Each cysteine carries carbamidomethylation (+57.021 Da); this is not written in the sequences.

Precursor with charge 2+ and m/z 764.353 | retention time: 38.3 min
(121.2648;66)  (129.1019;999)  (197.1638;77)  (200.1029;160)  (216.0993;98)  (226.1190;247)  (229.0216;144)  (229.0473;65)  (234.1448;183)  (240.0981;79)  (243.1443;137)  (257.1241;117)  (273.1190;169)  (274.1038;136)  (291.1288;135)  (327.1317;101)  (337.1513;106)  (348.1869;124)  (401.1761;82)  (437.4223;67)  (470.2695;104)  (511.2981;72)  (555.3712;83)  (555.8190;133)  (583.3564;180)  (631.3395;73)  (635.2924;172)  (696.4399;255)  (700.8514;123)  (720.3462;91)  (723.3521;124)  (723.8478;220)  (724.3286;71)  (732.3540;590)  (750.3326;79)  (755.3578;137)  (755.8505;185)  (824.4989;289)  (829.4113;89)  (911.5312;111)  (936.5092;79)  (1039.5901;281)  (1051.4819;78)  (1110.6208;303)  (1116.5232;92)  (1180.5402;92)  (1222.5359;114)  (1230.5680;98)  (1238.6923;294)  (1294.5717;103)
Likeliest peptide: KLM[Oxidation]IEM[Oxidation]DGTENKS
ID confidence: near certain
PTMs: oxidation on M3 and oxidation on M6
Share of listed intensity explained: 26%
Backbone bonds with an ion: 6 of 12
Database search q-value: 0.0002
Species: Homo sapiens
Precursor neutral mass: 1526.691 Da
Stretches of unproven order: K1-E5, G8-T9, K12-S13
Matched peaks: y2 = 234.1448 | y3 = 348.1869 | b5 = 631.3395 | y6 = 635.2924 | prec-CH4SO²⁺ = 732.3540 | y7 = 750.3326 | prec-H2O²⁺ = 755.3578 | prec-NH3²⁺ = 755.8505 | b7-CH4SO = 829.4113 | b9 = 1051.4819 | b10-CH4SO = 1116.5232 | b10 = 1180.5402 | b11-CH4SO = 1230.5680 | b11 = 1294.5717

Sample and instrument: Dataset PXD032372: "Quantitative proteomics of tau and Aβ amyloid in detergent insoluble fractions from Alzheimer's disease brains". The sample was prepared from Homo sapiens. Sample details: material: frontal cortex; clinical group: Alzheimer's disease. Enzymatic digestion was performed using Lys-N. Mass spectrometer: Orbitrap Eclipse. Fragmentation method: HCD.